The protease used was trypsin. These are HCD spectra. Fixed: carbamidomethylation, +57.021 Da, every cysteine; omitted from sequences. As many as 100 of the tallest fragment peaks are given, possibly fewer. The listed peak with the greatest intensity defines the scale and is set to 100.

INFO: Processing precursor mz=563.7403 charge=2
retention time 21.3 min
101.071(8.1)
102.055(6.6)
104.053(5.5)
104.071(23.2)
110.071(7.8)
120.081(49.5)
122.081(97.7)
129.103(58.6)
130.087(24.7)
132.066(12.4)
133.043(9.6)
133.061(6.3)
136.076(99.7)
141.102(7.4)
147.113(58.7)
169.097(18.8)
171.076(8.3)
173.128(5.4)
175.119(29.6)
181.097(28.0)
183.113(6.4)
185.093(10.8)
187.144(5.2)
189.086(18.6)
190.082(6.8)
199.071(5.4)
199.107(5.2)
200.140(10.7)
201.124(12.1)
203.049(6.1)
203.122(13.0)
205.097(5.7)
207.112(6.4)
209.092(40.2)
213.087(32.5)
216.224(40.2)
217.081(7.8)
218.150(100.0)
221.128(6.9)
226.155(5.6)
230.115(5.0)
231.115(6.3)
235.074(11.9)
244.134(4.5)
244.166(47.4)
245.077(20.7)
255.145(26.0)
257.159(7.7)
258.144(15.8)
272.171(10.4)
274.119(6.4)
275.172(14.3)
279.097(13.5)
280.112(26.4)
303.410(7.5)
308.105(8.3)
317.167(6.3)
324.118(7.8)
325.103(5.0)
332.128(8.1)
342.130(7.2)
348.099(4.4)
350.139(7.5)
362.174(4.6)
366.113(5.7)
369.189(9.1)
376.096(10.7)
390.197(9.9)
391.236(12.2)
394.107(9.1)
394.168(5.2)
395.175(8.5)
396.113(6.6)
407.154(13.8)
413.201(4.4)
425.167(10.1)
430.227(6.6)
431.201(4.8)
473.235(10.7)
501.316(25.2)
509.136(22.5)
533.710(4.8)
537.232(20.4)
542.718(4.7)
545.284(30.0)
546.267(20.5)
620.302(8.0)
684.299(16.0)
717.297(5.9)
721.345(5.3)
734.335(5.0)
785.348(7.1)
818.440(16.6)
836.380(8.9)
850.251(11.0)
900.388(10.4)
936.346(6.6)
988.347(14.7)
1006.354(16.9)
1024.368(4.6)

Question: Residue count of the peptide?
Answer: The peptide is 9 residues long.

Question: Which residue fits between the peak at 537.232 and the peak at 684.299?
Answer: For a gap of 147.067, the match is phenylalanine (F), with residue mass 147.068.

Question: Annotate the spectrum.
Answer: 147.113 y1 +K | 275.172 y2 +Q | 390.197 y3 +D | 537.232 y4 +M[Oxidation] | 684.299 y5 +F | 785.348 y6 +T | 900.388 y7 +D | 342.130 b3 +EPD | 129.103 y1-H2O | 130.087 y1-NH3 | 257.159 y2-H2O | 258.144 y2-NH3 | 473.235 y4-CH4SO | 620.302 y5-CH4SO | 836.380 y7-CH4SO | 209.092 b2-H2O | 324.118 b3-H2O | 425.167 b4-H2O | 102.055 a1 | 199.107 a2 | 101.071 imm. Q | 104.053 imm. M | 120.081 imm. F

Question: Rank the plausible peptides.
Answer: EPDTFM[Oxidation]DQK 99%

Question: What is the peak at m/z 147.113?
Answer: At m/z 147.113 the ion is y1, which denotes the last residue (K), charge 1+.